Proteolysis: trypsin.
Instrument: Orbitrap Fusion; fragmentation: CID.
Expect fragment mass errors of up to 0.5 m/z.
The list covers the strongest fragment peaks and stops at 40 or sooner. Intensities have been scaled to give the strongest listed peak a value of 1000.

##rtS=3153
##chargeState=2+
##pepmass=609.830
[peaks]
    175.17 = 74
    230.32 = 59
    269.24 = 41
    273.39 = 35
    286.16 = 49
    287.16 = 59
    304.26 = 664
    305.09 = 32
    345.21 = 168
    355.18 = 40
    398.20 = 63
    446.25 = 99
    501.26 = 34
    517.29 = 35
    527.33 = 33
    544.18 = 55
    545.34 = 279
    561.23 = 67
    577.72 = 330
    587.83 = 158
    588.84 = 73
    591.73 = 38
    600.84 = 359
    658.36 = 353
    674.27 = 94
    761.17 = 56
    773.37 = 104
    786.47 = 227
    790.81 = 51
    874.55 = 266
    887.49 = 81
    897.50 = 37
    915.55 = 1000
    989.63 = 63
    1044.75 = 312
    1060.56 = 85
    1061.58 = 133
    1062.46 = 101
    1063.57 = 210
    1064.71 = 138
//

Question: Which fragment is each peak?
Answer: 175.17 y1, 304.26 y2, 561.23 y4, 674.27 y5, 773.37 y6, 874.55 y7, 345.21 b1, 446.25 b2, 545.34 b3, 658.36 b4, 786.47 b5, 915.55 b6, 1044.75 b7, 286.16 y2-H2O, 287.16 y2-NH3, 544.18 y4-NH3, 527.33 b3-H2O, 897.50 b6-H2O, 517.29 a3, 887.49 a6, 600.84 prec-H2O(2+)

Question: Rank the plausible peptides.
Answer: [TMT6plex]-DTVIQEER
Probability: 99%
Could also be: none in contention

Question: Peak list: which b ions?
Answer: b1, b2, b3, b4, b5, b6 and b7.

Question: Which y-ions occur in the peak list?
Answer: y1, y2, y4, y5, y6 and y7.